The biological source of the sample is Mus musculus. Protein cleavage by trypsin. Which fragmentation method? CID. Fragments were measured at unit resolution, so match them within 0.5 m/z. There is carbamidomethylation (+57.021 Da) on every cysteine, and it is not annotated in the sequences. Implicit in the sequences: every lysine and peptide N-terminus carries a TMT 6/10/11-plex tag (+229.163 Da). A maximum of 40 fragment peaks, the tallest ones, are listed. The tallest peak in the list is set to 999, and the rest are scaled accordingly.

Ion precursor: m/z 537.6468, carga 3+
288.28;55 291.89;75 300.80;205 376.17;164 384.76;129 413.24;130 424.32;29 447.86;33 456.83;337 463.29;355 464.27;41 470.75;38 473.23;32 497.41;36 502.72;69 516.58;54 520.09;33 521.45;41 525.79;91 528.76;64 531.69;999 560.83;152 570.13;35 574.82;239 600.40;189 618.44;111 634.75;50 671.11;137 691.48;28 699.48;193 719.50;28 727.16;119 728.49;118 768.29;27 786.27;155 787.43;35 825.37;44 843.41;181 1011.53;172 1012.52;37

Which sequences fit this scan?
* LLNESGPAHSK, very strong

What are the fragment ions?
531.69: precursor-H2O^3
463.29: y2
456.83: y7^2
574.82: b9^2
300.80: y3^2
699.48: b4
600.40: y3
843.41: b6
1011.53: b8
376.17: y1
786.27: b5
413.24: y6^2 or b6-H2O^2
384.76: y5^2 or b5-H2O^2
618.44: b10^2
634.75: y10^2
521.45: y8^2
464.27: y2 iso1
470.75: b7^2
1012.52: b8 iso1
497.41: b8-H2O^2
787.43: b5 iso1
447.86: y7-H2O^2

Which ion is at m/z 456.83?
It is y7^2 at m/z 456.83: the last 7 residues (SGPAHSK), charge 2+.

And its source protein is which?
Double-stranded RNA-binding protein Staufen homolog 2 (Stau2, Q8CJ67), residues 28 to 38.

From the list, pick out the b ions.
b4, b5, b6, b7, b8, b9 and b10.

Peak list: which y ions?
y1, y2, y3, y7, y8 and y10.